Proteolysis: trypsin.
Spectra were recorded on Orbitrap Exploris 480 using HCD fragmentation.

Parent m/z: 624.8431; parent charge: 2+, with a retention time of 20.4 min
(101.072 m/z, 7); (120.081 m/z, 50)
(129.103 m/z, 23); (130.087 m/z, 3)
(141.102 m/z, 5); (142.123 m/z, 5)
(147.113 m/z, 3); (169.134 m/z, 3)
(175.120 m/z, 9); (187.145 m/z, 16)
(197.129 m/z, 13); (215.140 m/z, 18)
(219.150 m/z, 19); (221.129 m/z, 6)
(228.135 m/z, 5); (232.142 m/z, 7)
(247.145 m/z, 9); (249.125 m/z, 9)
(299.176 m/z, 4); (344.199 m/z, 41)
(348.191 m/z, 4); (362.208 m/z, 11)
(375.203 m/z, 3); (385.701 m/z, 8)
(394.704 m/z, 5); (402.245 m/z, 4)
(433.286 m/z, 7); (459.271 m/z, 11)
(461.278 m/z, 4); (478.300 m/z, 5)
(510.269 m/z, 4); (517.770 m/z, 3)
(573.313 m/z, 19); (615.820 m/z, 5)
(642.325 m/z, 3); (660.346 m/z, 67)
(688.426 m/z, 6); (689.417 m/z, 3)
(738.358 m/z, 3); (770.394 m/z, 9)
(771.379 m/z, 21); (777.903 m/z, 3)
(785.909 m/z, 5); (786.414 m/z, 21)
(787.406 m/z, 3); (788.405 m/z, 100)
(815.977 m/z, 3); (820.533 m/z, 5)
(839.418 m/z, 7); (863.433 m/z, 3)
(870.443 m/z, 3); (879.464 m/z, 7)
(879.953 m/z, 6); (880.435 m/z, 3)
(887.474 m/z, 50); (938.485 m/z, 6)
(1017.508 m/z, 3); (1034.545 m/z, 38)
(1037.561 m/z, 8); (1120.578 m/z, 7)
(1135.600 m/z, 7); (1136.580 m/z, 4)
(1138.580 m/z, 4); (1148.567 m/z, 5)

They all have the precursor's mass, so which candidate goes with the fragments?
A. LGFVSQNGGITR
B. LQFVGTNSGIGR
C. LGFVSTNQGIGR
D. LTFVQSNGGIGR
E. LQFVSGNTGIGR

LTFVQSNGGIGR, option D. b and y ions with a match: 2 for A, 4 for B, 4 for C, 15 for D and 4 for E.

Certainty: 99%
Annotation:
175.120 → y(1)
232.142 → y(2)
402.245 → y(4)
459.271 → y(5)
573.313 → y(6)
660.346 → y(7)
788.405 → y(8)
394.704 → y(8)++
887.474 → y(9)
1034.545 → y(10)
517.770 → y(10)++
1135.600 → y(11)
215.140 → b(2)
362.208 → b(3)
461.278 → b(4)
770.394 → y(8)-H2O
771.379 → y(8)-NH3
385.701 → y(8)-H2O++
870.443 → y(9)-NH3
1017.508 → y(10)-NH3
197.129 → b(2)-H2O
344.199 → b(3)-H2O
187.145 → a(2)
433.286 → a(4)
219.150 → int FV-CO
221.129 → int TF-CO
228.135 → int VQ
247.145 → int FV
249.125 → int TF
348.191 → int TFV
375.203 → int FVQ
101.072 → Q immonium
120.081 → F immonium